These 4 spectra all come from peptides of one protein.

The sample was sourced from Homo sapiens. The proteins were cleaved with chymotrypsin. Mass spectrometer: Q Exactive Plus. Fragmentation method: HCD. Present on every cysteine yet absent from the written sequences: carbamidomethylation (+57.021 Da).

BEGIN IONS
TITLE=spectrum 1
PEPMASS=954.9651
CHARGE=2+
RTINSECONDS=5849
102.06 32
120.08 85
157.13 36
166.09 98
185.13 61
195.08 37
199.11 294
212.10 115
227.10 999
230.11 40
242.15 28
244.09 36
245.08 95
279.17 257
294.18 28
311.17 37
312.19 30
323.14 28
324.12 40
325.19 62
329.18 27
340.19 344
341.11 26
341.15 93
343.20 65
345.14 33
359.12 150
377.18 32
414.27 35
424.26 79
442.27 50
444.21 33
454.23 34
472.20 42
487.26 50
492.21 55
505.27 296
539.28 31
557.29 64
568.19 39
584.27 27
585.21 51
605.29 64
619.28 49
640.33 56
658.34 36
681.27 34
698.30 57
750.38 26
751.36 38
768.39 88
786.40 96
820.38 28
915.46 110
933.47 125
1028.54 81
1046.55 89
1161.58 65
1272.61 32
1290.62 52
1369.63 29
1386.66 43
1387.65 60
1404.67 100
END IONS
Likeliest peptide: LAGTVDTQFIDENPELF
Match confidence: almost certain
Assignments:
y1 166.09
y2 279.17
y4 505.27
b2 185.13
b3 242.15
b4 343.20
b5 442.27
b6 557.29
b7 658.34
b8 786.40
b9 933.47
b10 1046.55
b11 1161.58
b12 1290.62
b13 1404.67
y4-H2O 487.26
b4-H2O 325.19
b5-H2O 424.26
b6-H2O 539.28
b7-H2O 640.33
b8-H2O 768.39
b9-H2O 915.46
b10-H2O 1028.54
b12-H2O 1272.61
b13-H2O 1386.66
b13-NH3 1387.65
a2 157.13
a5 414.27
int. PE-CO 199.11
int. NP 212.10
int. PE 227.10
int. TQ 230.11
int. EN 244.09
int. DE 245.08
int. ENP-H2O 323.14
int. AGTV 329.18
int. PEL 340.19
int. DEN-H2O 341.11
int. ENP 341.15
int. DTQ 345.14
int. DEN 359.12
int. TQF 377.18
int. VDTQ 444.21
int. IDEN 472.20
int. DTQF 492.21
imm E 102.06
imm F 120.08

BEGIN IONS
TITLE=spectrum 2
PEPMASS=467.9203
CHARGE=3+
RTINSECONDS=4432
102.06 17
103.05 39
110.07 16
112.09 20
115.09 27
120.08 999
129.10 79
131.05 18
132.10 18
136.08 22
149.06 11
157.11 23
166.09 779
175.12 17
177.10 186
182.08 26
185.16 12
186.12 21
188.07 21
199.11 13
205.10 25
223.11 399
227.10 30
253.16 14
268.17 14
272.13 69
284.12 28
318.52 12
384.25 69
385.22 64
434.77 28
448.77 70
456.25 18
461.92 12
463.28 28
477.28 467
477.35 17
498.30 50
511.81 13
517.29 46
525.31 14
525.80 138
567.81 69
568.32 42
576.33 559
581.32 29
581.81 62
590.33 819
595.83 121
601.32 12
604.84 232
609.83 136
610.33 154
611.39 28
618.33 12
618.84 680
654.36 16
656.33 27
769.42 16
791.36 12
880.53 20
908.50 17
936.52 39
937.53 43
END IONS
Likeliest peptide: RDILLREGPEGF
Match confidence: almost certain
Assignments:
y1 166.09
y2 223.11
b2 272.13
b3 385.22
b4 498.30
b5 611.39
b6^2 384.25
b7^2 448.77
b8^2 477.28
b9^2 525.80
b10^2 590.33
b11^2 618.84
y2-H2O 205.10
b8-NH3 936.52
b9-NH3^2 517.29
b10-H2O^2 581.32
b10-NH3^2 581.81
b11-H2O^2 609.83
b11-NH3^2 610.33
prec-H2O^3 461.92
int. PE-CO 199.11
int. PE 227.10
int. EGP 284.12
int. LREG 456.25
imm E 102.06
imm R-NH3 112.09
imm F 120.08
b8-NH3 13C 937.53

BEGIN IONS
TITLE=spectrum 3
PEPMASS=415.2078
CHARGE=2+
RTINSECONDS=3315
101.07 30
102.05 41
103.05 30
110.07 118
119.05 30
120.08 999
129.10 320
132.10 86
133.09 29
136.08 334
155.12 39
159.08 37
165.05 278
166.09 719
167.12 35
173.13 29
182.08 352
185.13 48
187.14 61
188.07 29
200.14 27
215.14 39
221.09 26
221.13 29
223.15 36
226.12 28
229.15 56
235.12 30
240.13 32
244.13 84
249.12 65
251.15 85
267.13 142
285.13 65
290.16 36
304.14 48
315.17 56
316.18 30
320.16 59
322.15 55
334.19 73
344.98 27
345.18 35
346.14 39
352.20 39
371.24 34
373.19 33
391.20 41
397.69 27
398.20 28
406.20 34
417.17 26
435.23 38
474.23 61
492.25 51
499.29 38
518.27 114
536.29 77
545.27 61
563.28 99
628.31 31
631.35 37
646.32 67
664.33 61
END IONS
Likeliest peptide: KDFTATF
Match confidence: almost certain
Assignments:
y1 166.09
y2 267.13
b2 244.13
b3 391.20
b4 492.25
b5 563.28
b6 664.33
y2-H2O 249.12
y3-H2O 320.16
b2-H2O 226.12
b3-H2O 373.19
b4-H2O 474.23
b5-H2O 545.27
b6-H2O 646.32
prec-H2O^2 406.20
imm F 120.08

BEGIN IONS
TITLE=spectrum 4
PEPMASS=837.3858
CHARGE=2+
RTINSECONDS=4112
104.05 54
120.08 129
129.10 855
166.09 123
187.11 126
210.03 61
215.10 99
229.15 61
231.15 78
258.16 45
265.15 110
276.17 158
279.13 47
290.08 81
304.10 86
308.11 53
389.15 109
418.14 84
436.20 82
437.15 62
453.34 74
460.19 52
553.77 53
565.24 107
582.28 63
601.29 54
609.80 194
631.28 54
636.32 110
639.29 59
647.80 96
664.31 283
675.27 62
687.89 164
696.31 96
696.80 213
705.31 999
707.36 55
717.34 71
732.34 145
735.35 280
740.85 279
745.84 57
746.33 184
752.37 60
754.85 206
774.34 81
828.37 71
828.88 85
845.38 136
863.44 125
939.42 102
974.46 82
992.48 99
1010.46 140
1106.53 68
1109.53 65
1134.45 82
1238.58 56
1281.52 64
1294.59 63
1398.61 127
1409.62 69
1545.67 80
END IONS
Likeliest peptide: KFCEVAKENGMDVF
Match confidence: almost certain
Assignments:
y1 166.09
y2 265.15
y8 939.42
y9 1010.46
y10 1109.53
y11 1238.58
y12 1398.61
y13 1545.67
b2 276.17
b3 436.20
b4 565.24
b5 664.31
b6 735.35
b7 863.44
b8 992.48
b9 1106.53
b9^2 553.77
b10^2 582.28
b11 1294.59
b11^2 647.80
b12 1409.62
b12^2 705.31
b13^2 754.85
b2-H2O 258.16
b6-H2O 717.34
b11-NH3^2 639.29
b12-H2O^2 696.31
b12-NH3^2 696.80
b13-H2O^2 745.84
b13-NH3^2 746.33
a5 636.32
a6 707.36
prec-NH3^2 828.88
int. DV-CO 187.11
int. DV 215.10
int. CE 290.08
int. GMD 304.10
int. FC 308.11
int. CEV 389.15
int. NGMD 418.14
int. FCE 437.15
int. CEVA 460.19
imm M 104.05
imm F 120.08

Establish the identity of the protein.
Pyruvate carboxylase, mitochondrial (PC, P11498).

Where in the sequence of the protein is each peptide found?
LAGTVDTQFIDENPELF (472-488), RDILLREGPEGF (542-553), KFCEVAKENGMDVF (661-674), KDFTATF (1021-1027).

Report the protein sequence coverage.
50 out of 1178 residues (4%).